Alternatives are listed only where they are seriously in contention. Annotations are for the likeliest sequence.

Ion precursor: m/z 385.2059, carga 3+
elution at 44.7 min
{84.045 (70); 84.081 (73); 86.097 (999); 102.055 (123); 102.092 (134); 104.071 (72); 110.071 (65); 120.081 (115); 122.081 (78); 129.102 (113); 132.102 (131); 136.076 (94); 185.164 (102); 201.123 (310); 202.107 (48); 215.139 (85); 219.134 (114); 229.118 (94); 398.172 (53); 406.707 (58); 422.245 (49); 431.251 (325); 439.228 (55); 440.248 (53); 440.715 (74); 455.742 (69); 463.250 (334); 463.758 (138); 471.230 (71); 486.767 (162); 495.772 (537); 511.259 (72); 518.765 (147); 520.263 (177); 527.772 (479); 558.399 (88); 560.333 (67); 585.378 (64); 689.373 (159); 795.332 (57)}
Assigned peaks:
y1 +L 132.102
y2 +S 219.134
y8^2 463.250
y9^2 +E 527.772
b2 +VE 229.118
y8-CH4SO^2 431.251
y9-CH4SO^2 495.772
y9-H2O^2 518.765
a2 201.123
E-H2O immonium 84.045
K-NH3 immonium 84.081
L/I immonium 86.097
E immonium 102.055
F immonium 120.081
Peptide: VEFRAGKM[Oxidation]SL (0.90)
Modifications: oxidation on M8
Formula: C50H84N14O15S
Error: -0.2 ppm
Bonds covered: 4 of 9
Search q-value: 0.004
Order not fixed by the main ion series: F3-M8

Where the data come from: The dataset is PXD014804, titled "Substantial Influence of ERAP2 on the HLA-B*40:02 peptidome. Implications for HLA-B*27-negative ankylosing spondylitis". The sample comes from Homo sapiens. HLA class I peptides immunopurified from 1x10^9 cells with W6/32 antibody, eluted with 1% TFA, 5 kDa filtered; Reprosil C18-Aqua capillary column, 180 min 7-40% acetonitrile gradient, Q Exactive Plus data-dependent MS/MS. Experimental condition: strain: HMy2.C1R transfected with HLA-B*40:02; material: B lymphoblastoid cells; extract: HLA class I-bound peptides (W6/32 immunoaffinity, acid elution). No protease was used to prepare these peptides. Fragmentation = HCD.